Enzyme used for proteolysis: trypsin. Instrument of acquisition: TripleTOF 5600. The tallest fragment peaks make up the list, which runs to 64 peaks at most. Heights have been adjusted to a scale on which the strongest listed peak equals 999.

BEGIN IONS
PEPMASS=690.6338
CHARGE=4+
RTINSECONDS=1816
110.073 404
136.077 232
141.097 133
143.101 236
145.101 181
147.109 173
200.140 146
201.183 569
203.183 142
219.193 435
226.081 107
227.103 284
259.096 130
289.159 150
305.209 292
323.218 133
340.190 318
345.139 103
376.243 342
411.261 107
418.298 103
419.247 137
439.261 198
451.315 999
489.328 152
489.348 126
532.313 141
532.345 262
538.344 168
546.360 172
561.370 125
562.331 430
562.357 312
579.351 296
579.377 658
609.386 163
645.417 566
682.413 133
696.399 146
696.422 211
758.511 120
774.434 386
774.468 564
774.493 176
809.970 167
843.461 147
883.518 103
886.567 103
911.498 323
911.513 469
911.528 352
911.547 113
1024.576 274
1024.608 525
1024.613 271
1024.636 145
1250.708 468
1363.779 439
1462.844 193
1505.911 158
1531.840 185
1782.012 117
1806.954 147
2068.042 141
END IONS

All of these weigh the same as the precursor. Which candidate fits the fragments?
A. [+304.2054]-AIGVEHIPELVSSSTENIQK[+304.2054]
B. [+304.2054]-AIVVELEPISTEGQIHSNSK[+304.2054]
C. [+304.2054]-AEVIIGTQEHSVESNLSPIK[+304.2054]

The answer is A.

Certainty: 99%
Matched peaks:
* 451.315 = y1
* 579.377 = y2
* 376.243 = b1
* 489.328 = b2
* 546.360 = b3
* 645.417 = b4
* 774.468 = b5
* 911.528 = b6
* 1024.608 = b7
* 1250.708 = b9
* 1363.779 = b10
* 1462.844 = b11
* 562.357 = y2-NH3
* 809.970 = b13-H2O 2+
* 345.139 = internal TEN
* 110.073 = Imm-H
* 305.209 = intact tag